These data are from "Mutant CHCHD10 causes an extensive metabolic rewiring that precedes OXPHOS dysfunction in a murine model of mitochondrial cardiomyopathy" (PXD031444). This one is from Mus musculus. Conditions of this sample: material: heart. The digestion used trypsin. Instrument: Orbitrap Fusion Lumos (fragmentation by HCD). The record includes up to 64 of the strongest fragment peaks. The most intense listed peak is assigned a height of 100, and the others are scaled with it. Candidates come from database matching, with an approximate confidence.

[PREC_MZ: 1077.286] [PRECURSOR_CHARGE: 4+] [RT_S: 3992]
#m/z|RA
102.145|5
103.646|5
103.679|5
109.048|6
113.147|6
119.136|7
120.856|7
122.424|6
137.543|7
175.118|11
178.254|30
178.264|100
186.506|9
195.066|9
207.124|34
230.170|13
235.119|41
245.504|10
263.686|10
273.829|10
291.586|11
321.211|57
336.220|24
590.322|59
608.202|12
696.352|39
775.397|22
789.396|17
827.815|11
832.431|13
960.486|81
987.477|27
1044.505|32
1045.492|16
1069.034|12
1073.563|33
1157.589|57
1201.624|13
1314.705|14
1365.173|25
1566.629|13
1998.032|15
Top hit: [TMTpro]-NGNPNGEGLPHWPEYDEK[TMTpro]EGYLQIGATTQQAQR
Reliability: 90%
PTMs: a TMTpro tag on the N-terminus and a TMTpro tag on K18
Cleavages seen: 12 of 32
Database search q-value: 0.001
Neutral mass: 4305.115 Da
Order not fixed by the main ion series: N1-N3, P4-E7, P10-H11, P13-Y21, G25-A26, T27-Q32
Identified fragments:
* 960.49 = y9
* 590.32 = b3
* 1157.59 = b9
* 235.12 = int(PH)
* 696.35 = b11^2
* 207.12 = int(PH-CO)
* 1073.56 = y10
* 1044.51 = b8
* 987.48 = b7
* 1365.17 = y21^2
* 789.40 = b12^2
* 1314.71 = y12
* 832.43 = y7
* 1201.62 = y11
* 175.12 = y1